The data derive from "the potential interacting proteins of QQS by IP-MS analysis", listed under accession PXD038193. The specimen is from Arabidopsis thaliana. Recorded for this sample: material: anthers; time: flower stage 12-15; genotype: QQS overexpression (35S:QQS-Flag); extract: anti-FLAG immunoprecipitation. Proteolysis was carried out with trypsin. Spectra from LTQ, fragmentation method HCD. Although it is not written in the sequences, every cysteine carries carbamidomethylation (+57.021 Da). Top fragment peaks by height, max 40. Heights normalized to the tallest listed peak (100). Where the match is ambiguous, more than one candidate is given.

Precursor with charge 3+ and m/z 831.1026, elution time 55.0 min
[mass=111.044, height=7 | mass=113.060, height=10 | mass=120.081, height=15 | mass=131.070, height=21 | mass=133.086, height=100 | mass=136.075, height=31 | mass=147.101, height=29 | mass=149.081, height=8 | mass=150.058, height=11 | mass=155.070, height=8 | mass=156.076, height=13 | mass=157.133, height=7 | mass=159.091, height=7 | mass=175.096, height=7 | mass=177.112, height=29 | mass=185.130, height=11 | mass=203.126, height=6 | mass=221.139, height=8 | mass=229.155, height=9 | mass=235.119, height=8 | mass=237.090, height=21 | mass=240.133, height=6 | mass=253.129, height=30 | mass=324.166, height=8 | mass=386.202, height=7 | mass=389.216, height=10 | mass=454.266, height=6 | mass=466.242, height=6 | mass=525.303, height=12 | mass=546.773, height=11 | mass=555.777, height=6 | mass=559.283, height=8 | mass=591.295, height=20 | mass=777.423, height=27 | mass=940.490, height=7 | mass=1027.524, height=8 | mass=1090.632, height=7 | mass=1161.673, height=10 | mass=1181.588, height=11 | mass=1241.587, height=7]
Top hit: FASGISM(ox)VTSLALAVSYPTLAAAPH
Confidence: 0.90
Also possible: none close
Mods: oxidation on M7; Calculated monoisotopic mass: 2490.2828 Da; Intensity explained: 34%; Bonds covered: 8 of 24; Cleavage: one end was not made by the enzyme; Residues the ladder does not order: F1-A12, L13-V15, P18-L20
Ion assignments:
120.081  imm. F
136.075  imm. Y
156.076  y1
235.119  y2-18
240.133  AAP internal
253.129  y2
324.166  y3
389.216  y8(2+)
454.266  PTLAA internal
466.242  y5
525.303  PTLAAA internal
777.423  y8
940.490  y9
1027.524  y10
1181.588  b12